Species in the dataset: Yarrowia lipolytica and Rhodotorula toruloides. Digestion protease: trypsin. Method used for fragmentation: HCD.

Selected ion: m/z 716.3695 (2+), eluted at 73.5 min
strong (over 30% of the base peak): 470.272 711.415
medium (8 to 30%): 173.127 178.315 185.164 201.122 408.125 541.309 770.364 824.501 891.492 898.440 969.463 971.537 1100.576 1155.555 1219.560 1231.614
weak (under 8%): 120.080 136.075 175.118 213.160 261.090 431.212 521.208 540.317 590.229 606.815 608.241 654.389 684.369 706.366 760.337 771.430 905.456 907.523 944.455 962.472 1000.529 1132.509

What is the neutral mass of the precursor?
Result 1430.724 Da; calc: (m/z − 1.00728) × 2.

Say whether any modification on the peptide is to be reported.
Yes. Modification entry: oxidation on M5.

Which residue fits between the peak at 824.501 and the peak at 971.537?
The distance between the peaks is 147.036, which fits the residue mass of methionine (M) with oxidation, 147.035.

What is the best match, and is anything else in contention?
SIMEM[Oxidation]LGLAPPTR
Assignment confidence: very high, 99%

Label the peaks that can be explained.
y1 +R	175.118
y4 +PPT	470.272
y5 +A	541.309
y6 +L	654.389
y7 +G	711.415
y8 +L	824.501
y9 +M[Oxidation]	971.537
y10 +E	1100.576
y11 +M	1231.614
b2 +SI	201.122
b5 +MEM[Oxidation]	608.241
b9	962.472
b5-H2O	590.229
b7-H2O	760.337
b9-H2O	944.455
a2	173.127
prec-CH4SO²⁺	684.369
int ME	261.090
int MEM[Oxidation]	408.125
int IMEM[Oxidation]	521.208

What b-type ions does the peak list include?
b2, b5 and b9.

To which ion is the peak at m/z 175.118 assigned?
The ion y1 accounts for m/z 175.118: the last residue (R), charge 1+.